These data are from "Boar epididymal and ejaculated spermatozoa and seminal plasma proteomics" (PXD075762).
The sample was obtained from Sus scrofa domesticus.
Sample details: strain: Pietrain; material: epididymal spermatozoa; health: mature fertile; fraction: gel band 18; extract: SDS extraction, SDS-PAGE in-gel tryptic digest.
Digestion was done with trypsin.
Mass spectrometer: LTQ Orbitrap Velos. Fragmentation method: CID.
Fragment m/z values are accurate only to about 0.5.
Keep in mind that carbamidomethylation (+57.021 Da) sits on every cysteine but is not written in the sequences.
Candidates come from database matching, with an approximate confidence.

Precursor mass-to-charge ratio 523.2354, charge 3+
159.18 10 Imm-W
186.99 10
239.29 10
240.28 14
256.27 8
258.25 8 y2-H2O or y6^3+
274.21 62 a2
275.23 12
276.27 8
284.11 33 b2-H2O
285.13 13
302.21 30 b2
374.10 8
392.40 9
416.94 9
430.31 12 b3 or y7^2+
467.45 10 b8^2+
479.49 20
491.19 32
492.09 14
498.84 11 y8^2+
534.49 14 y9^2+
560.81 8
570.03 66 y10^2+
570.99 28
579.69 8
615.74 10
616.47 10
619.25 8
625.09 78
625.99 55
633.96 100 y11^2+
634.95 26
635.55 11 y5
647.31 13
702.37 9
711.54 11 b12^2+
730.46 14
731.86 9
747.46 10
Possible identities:
* DWQAAHSHDPFEK [99%]
Modified residues: none | Mass error: -0.5 ppm | Bond coverage: 6 of 12 | Species: Sus scrofa | Neutral mass: 1566.684 Da | Order not shown by the fragments: D1-W2, H6-H8, D9-E12